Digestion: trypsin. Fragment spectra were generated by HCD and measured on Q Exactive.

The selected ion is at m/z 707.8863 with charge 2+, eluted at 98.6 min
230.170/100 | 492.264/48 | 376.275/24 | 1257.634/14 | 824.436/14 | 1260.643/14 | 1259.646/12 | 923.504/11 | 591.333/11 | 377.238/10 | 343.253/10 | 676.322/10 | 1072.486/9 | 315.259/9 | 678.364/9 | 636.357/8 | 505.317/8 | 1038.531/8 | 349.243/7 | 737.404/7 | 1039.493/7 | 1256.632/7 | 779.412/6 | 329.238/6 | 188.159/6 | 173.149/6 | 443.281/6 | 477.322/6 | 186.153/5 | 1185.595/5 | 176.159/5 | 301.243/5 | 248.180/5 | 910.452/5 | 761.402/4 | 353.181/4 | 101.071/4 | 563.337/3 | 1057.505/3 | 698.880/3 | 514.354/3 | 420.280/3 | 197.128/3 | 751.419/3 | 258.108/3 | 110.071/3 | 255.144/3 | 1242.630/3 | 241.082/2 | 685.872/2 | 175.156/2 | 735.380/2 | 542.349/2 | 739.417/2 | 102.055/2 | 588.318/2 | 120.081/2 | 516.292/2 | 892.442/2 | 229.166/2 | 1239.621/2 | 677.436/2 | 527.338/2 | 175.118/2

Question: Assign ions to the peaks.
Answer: imm(E) at 102.06; imm(F) at 120.08; tag ion at 230.17; a(1) at 349.24; y(1) at 376.28; b(1) at 377.24; b(2) at 492.26; y(2) at 505.32; a(3) at 563.34; b(3) at 591.33; y(3) at 636.36; b(4) at 678.36; precursor-H2O²⁺ at 698.88; y(4) at 737.40; a(5) at 751.42; b(5)-H2O at 761.40; b(5) at 779.41; y(5) at 824.44; b(6)-H2O at 892.44; b(6) at 910.45; y(6) at 923.50; y(7) at 1038.53; b(7) at 1039.49

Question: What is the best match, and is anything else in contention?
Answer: [+229.1629]-FDVSTMEK[+229.1629], 0.99